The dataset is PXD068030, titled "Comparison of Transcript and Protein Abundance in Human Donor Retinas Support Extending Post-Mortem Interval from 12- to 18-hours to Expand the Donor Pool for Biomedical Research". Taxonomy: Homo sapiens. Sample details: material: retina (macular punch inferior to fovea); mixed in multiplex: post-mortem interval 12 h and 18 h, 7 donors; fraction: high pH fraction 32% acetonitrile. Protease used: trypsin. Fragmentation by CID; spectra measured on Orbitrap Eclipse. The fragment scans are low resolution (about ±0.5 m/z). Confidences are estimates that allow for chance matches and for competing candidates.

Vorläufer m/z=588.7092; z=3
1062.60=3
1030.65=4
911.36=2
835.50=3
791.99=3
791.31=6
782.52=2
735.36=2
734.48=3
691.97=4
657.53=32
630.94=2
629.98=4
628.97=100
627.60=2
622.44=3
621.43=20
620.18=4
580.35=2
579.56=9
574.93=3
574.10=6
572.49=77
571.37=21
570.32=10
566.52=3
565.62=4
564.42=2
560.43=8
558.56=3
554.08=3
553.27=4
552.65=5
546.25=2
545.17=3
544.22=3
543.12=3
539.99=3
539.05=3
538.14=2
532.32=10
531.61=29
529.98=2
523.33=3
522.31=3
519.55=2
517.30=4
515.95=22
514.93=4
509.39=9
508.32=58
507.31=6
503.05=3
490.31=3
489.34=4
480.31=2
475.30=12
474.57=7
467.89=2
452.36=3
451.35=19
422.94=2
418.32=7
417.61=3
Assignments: 451.35 (y1 +K[TMTpro]) | 508.32 (y2 +G) | 621.43 (y3 +I) | 734.48 (y4 +I) | 418.32 (b1 +[TMTpro]-L) | 480.31 (b6++) | 1030.65 (b7 +A) | 515.95 (b7++) | 572.49 (b8++ +I) | 628.97 (b9++ +I) | 657.53 (b10++ +G) | 452.36 (y1 M+1) | 509.39 (y2 M+1) | 622.44 (y3 M+1)
Peptide call: [TMTpro]-LLAELDAIIGK[TMTpro] (prob. 0.99)
Modifications: a TMTpro tag on the N-terminus and a TMTpro tag on K11
Elemental formula: C69[13C]14H144N14[15N]4O22
Theoretical neutral mass: 1763.1054 Da
Precursor error: +0.2 ppm
Bonds covered: 6 of 10
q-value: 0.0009
Taxon: Homo sapiens
Precursor neutral mass: 1763.106 Da
Residues whose order the peaks leave open: L2-D6